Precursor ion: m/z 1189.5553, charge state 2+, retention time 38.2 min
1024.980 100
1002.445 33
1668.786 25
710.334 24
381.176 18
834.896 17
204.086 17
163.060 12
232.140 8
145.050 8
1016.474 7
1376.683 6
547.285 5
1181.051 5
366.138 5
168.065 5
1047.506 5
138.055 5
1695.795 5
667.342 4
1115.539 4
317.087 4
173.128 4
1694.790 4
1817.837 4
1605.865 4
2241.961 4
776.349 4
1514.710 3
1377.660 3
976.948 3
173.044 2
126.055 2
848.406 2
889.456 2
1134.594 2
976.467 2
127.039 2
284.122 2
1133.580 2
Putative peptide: SLEPPGEPGPSTNIPENDTVDGR
Estimated confidence: 90%
Elemental formula: C99H156N28O40
Monoisotopic mass: 2377.1034 Da
Share of listed intensity explained: 72%
Bond coverage: 9 of 22
Taxon: Homo sapiens
Precursor neutral mass: 2377.096 Da
Identified fragments: y20^2+ at 1024.98, y9 at 1002.45, y16 at 1668.79, b7 at 710.33, int(EPPG) at 381.18, y16^2+ at 834.90, y2 at 232.14, y20-17^2+ at 1016.47, b14 at 1376.68, y5 at 547.29, prec-17^2+ at 1181.05, y10 at 1115.54, a2 at 173.13, y7 at 776.35, y14 at 1514.71, y19^2+ at 976.47, int(PGE) at 284.12

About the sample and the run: Sample from Homo sapiens. Precursor fragmentation: HCD.